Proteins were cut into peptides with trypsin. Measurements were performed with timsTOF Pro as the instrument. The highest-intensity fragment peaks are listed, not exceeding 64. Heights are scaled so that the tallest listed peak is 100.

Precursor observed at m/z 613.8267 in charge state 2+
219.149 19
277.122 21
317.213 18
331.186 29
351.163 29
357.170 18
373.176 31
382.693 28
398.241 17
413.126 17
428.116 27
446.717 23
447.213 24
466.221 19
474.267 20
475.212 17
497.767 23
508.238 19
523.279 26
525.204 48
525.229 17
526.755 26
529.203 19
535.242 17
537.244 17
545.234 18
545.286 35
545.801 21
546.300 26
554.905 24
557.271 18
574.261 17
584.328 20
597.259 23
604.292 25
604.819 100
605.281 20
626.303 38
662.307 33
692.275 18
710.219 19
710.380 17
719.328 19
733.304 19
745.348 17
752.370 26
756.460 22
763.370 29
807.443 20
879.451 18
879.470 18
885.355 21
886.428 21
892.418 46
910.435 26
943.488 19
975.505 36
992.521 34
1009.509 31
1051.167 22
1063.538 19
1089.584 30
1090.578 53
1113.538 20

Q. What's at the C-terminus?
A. The residue is lysine (K).

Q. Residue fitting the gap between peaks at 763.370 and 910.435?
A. The spacing of 147.065 matches phenylalanine (F), whose residue mass is 147.068.

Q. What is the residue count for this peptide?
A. Its length is 11 residues.

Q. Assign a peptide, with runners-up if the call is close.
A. {"HPLANETFVAK": "confident"}

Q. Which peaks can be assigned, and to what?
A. 604.819 = precursor-18^2+, 892.418 = b8-18, 975.505 = y9-17, 992.521 = y9, 373.176 = b7-18^2+, 1009.509 = b9, 1089.584 = y10, 763.370 = b7, 910.435 = b8, 447.213 = b8-17^2+, 446.717 = b8-18^2+, 879.451 = y8, 317.213 = y3, 745.348 = b7-18

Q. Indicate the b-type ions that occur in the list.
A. b7, b8 and b9.

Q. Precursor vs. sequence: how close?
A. With a calculated m/z of 613.8300, the error comes to -5.4 ppm.

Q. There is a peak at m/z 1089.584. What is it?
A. m/z 1089.584 is labelled y10, which refers to the last 10 residues (PLANETFVAK), charge 1+.

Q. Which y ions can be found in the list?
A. y3, y8, y9 and y10.